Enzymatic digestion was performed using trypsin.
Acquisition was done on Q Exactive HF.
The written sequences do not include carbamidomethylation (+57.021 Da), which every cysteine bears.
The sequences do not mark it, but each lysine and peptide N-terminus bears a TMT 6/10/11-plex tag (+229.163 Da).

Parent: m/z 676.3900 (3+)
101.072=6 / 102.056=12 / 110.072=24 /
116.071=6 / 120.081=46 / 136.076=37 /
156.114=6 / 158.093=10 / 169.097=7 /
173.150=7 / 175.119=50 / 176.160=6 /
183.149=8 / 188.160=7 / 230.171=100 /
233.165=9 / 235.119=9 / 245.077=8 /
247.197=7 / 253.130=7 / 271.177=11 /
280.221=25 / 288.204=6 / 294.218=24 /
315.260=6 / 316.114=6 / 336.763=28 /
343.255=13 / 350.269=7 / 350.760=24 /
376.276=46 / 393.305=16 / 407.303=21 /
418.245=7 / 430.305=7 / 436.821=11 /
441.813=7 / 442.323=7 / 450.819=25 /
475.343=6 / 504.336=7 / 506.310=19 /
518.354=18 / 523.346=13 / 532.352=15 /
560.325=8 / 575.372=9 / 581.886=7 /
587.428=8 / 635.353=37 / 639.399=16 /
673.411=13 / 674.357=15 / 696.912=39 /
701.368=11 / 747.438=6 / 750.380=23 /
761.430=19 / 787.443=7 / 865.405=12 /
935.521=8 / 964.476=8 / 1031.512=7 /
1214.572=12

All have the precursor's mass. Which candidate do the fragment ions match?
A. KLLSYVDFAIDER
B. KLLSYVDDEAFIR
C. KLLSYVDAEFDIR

Answer: B

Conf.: 90%
Matched peaks: 175.119 is y1, 288.204 is y2, 506.310 is y4, 635.353 is y5, 750.380 is y6, 865.405 is y7, 964.476 is y8, 1214.572 is y10, 587.428 is b1, 294.218 is b1^2+, 350.760 is b2^2+, 407.303 is b3^2+, 450.819 is b4^2+, 532.352 is b5^2+, 581.886 is b6^2+, 639.399 is b7^2+, 696.912 is b8^2+, 761.430 is b9^2+, 158.093 is y1-NH3, 271.177 is y2-NH3, 418.245 is y3-NH3, 441.813 is b4-H2O^2+, 523.346 is b5-H2O^2+, 245.077 is int DE, 316.114 is int DEA, 102.056 is Imm-E, 120.081 is Imm-F, 136.076 is Imm-Y, 230.171 is tag ion